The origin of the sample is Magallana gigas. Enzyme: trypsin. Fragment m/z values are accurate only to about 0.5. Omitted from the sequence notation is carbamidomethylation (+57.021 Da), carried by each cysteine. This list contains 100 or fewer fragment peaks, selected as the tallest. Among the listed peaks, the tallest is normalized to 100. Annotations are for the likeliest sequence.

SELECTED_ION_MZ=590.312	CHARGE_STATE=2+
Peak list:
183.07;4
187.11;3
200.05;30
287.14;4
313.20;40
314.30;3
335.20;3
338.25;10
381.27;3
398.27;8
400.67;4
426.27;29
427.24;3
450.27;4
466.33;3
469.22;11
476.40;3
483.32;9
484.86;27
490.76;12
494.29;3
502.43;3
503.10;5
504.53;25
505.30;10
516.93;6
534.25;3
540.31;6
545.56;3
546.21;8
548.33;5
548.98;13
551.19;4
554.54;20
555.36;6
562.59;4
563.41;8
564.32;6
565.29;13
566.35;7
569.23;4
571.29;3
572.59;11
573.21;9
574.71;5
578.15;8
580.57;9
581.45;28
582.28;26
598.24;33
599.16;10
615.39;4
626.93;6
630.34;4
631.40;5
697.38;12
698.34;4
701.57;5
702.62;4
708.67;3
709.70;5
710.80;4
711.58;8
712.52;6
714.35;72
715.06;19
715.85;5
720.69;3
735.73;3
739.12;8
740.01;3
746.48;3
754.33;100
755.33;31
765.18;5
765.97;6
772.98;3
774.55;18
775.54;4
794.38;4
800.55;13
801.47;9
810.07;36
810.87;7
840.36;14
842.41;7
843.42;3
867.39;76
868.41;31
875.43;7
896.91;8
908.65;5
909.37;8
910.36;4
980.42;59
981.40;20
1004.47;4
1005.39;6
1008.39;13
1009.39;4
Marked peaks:
* 338.25 = y2
* 469.22 = y3
* 598.24 = y4
* 697.38 = y5
* 754.33 = y6
* 867.39 = y7
* 980.42 = y8
* 490.76 = y8(2+)
* 200.05 = b2
* 313.20 = b3
* 426.27 = b4
* 483.32 = b5
* 842.41 = b8
* 1005.39 = b9
* 183.07 = b2-17
* 466.33 = b5-17
* 565.29 = b6-17
* 398.27 = a4
* 581.45 = p-18(2+)
* 427.24 = b4 13C
* 599.16 = y4 13C
* 698.34 = y5 13C
* 755.33 = y6 13C
* 843.42 = b8 13C
* 868.41 = y7 13C
* 981.40 = y8 13C
Peptide matches:
- AQIIGVEMYR | confident
Chemical formula: C52H86N14O15S | Bonds covered: 8 of 9 | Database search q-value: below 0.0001 | Precursor neutral mass: 1178.609 Da | Residues whose order the peaks leave open: A1-Q2